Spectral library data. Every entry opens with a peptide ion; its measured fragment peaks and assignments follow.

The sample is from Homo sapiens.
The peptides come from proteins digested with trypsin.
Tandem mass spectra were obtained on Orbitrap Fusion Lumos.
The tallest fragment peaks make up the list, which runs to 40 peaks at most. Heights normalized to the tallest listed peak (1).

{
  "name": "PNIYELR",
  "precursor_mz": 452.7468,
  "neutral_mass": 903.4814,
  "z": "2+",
  "peak_mz": [110.0709, 115.0865, 120.0804, 129.1021, 136.0751, 143.1176, 147.1125, 158.0918, 167.0807, 175.1183, 178.1927, 184.1074, 187.1437, 200.1390, 204.1339, 212.1024, 215.1384, 219.1492, 227.1751, 228.1345, 231.1122, 233.1264, 244.0926, 271.1761, 280.1644, 282.1819, 288.2024, 293.1120, 310.1753, 325.1872, 399.2321, 417.2462, 443.2327, 580.3079, 591.3486, 659.3699, 690.4149, 693.3932, 790.4070, 807.4347],
  "relInt": [0.102, 0.070, 0.239, 0.082, 0.324, 0.069, 0.091, 0.065, 0.154, 0.360, 0.199, 0.131, 0.556, 0.142, 0.066, 0.777, 0.322, 0.069, 0.177, 0.061, 0.062, 0.059, 0.063, 0.096, 0.131, 0.089, 0.502, 0.065, 0.070, 0.062, 0.067, 0.274, 0.100, 0.652, 0.357, 0.075, 0.198, 0.510, 0.189, 1.000],
  "annotation": ["", "", "", "", "imm(Y)", "", "", "y1-NH3", "", "y1", "", "a2", "", "int(NI-CO)", "", "b2", "", "", "", "int(NI)", "", "", "", "y2-NH3", "", "", "y2", "int(YE)", "", "b3", "y3-H2O", "y3", "", "y4", "", "", "", "y5", "y6-NH3", "y6"]
}
Chance of being right: 0.99

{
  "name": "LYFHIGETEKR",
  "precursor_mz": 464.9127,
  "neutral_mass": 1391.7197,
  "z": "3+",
  "peak_mz": [129.1017, 130.0859, 136.0752, 147.1122, 166.0604, 175.1183, 178.2137, 223.1549, 234.1232, 249.1593, 251.1498, 257.1391, 268.1077, 276.1709, 277.1544, 283.1436, 285.1341, 294.1805, 303.2137, 334.1508, 343.2088, 350.2182, 351.2024, 352.1610, 380.1557, 398.2183, 416.7286, 427.2183, 448.1978, 485.2592, 533.3005, 558.7927, 561.2792, 630.3381, 640.3247, 662.3483, 701.3580, 719.3669, 832.4498, 969.5099],
  "relInt": [0.200, 0.104, 0.574, 0.234, 0.149, 0.187, 0.053, 0.227, 0.135, 0.527, 0.831, 0.115, 0.098, 0.060, 0.087, 0.105, 0.493, 0.328, 0.218, 0.059, 0.110, 0.152, 0.240, 0.316, 0.100, 0.135, 0.069, 0.064, 0.323, 0.565, 0.154, 0.394, 0.076, 0.101, 0.317, 0.065, 0.054, 1.000, 0.826, 0.126],
  "annotation": ["", "", "imm(Y)", "", "", "y1", "", "int(HI-CO)", "", "a2", "int(HI)", "int(FH-CO)", "", "", "b2", "", "int(FH)", "", "y2", "", "", "", "", "", "", "int(FHI)", "y7²⁺", "y10³⁺", "int(YFH)", "y8²⁺", "y4", "y9²⁺", "b4", "", "y10²⁺", "y5", "y6-H2O", "y6", "y7", "y8"]
}
Chance of being right: 0.99

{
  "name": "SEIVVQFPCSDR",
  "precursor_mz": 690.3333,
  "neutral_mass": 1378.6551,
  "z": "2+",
  "peak_mz": [120.0804, 129.1019, 133.0424, 175.1186, 178.0643, 185.1643, 189.0865, 207.1127, 213.1596, 217.0815, 228.1335, 232.1110, 243.0789, 260.1061, 329.1281, 330.1659, 401.2396, 416.2606, 429.2342, 474.2793, 528.3000, 529.3434, 560.2111, 573.2987, 577.2395, 602.3770, 616.8167, 642.4291, 717.4019, 724.3074, 830.4900, 834.3563, 835.3401, 852.3643, 951.4328, 959.5298, 1050.5010, 1119.5596, 1145.5876, 1163.5841],
  "relInt": [0.144, 0.055, 0.053, 0.291, 0.051, 0.075, 0.158, 0.073, 0.085, 0.643, 0.071, 0.059, 0.059, 0.120, 0.058, 0.711, 0.096, 0.094, 0.273, 0.055, 0.068, 0.079, 0.072, 0.055, 0.517, 0.075, 0.120, 0.104, 0.104, 0.597, 0.337, 0.081, 0.191, 0.709, 1.000, 0.273, 0.525, 0.414, 0.098, 0.107],
  "annotation": ["imm(F)", "", "", "y1", "", "int(IV-CO)", "a2", "", "int(IV)", "b2", "int(VQ)", "", "", "", "", "b3", "a4", "", "b4", "", "b5", "", "y5-NH3", "", "y5", "", "", "", "", "y6", "", "y7-H2O", "y7-NH3", "y7", "y8", "", "y9", "", "", "y10"]
}
Chance of being right: 0.99

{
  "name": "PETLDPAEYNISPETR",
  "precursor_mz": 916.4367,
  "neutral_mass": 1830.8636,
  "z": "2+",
  "peak_mz": [159.0910, 168.3394, 175.1186, 178.1908, 197.5145, 199.1073, 215.1380, 227.1018, 228.1339, 276.1689, 310.1403, 328.1503, 375.1034, 502.2628, 503.2796, 556.2612, 589.2943, 634.1331, 811.3734, 812.0552, 816.4226, 877.4313, 926.5201, 974.4492, 979.4836, 990.4948, 991.5128, 1091.5486, 1092.5740, 1130.5417, 1179.5569, 1205.6545, 1229.6106, 1276.6155, 1318.7280, 1391.6429, 1605.7682],
  "relInt": [0.037, 0.033, 0.062, 0.117, 0.036, 0.179, 0.038, 0.284, 0.096, 0.060, 0.084, 0.235, 0.045, 0.094, 0.044, 0.199, 0.150, 0.047, 0.052, 0.049, 0.057, 0.079, 0.048, 0.095, 0.187, 0.062, 0.058, 0.105, 0.141, 0.161, 0.101, 0.105, 0.140, 1.000, 0.057, 0.198, 0.076],
  "annotation": ["", "", "y1", "", "", "a2", "int(TL)", "b2", "int(NI)", "y2", "b3-H2O", "b3", "", "y4", "", "b5", "y5", "", "", "", "y7", "", "", "", "y8", "", "", "", "", "", "y10", "", "", "y11", "", "y12", "y14"]
}
Chance of being right: 0.99